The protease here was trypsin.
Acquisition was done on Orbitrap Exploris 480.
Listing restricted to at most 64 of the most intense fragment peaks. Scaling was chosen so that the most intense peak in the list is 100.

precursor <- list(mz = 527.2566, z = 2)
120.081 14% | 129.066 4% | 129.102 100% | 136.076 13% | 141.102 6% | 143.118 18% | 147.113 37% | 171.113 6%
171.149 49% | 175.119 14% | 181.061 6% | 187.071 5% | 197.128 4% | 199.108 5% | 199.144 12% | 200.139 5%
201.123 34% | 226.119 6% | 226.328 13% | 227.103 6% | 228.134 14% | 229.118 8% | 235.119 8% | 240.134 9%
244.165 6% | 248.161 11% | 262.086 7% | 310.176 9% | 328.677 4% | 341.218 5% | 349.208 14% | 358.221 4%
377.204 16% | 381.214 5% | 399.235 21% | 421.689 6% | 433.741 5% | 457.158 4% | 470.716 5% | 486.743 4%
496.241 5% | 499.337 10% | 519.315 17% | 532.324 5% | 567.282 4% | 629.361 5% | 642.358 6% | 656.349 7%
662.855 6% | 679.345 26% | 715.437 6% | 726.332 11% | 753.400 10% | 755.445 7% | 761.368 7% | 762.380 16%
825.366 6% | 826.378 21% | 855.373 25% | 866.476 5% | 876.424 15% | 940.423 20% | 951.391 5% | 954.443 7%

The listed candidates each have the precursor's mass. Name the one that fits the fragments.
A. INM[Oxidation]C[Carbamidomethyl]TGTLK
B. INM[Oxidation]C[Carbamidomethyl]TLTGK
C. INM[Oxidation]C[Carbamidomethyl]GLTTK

Answer: C
Matched ions (b and y): 7 for A, 7 for B and 9 for C.

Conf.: confident, 99%
Annotated peaks:
- y1-H2O, 129.102
- y1, 147.113
- y6, 679.345
- y7, 826.378
- y8, 940.423
- y5, 519.315
- y7-CH4SO, 762.380
- y8-CH4SO, 876.424
- b2, 228.134
- y3, 349.208
- y2, 248.161
- y8(2+), 470.716
- a2, 200.139